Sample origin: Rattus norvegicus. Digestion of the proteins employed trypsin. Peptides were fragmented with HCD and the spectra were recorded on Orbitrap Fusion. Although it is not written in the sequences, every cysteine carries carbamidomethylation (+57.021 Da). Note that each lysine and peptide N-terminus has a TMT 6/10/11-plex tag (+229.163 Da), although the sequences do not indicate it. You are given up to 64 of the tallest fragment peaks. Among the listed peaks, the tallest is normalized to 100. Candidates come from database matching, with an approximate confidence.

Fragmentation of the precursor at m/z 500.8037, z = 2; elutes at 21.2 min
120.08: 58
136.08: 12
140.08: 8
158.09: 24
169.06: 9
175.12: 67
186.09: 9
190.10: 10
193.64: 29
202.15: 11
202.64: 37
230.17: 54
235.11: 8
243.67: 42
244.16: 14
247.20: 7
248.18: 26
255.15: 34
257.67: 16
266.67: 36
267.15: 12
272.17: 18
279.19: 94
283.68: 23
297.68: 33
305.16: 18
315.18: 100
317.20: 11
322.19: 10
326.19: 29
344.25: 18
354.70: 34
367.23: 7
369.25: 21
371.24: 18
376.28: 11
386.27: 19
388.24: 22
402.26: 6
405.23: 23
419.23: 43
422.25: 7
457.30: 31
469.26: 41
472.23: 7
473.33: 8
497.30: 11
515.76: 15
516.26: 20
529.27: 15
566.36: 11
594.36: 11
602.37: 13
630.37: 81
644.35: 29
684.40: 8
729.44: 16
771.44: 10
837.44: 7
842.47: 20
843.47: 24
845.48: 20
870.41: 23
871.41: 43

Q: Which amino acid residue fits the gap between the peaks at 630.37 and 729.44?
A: Peak-to-peak difference 99.07; matches valine (V), residue mass 99.07.

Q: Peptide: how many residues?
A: 7 residues.

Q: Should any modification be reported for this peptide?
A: The answer is no.

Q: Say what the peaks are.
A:
  175.12 y1
  272.17 y2
  371.24 y3
  684.40 y6
  317.20 b1
  388.24 b2
  630.37 b4
  729.44 b5
  158.09 y1-NH3
  255.15 y2-NH3
  473.33 a3
  602.37 a4
  230.17 intact tag

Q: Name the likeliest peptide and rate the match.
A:
1. SALEVPR [0.95]

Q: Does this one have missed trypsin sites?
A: No, none.

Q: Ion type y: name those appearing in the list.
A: y1, y2, y3 and y6.

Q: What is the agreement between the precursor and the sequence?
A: The error is +1.3 ppm, given a calculated m/z of 500.8031.

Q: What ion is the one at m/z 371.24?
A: The peak at m/z 371.24 comes from y3, that is, the last 3 residues (VPR), charge 1+.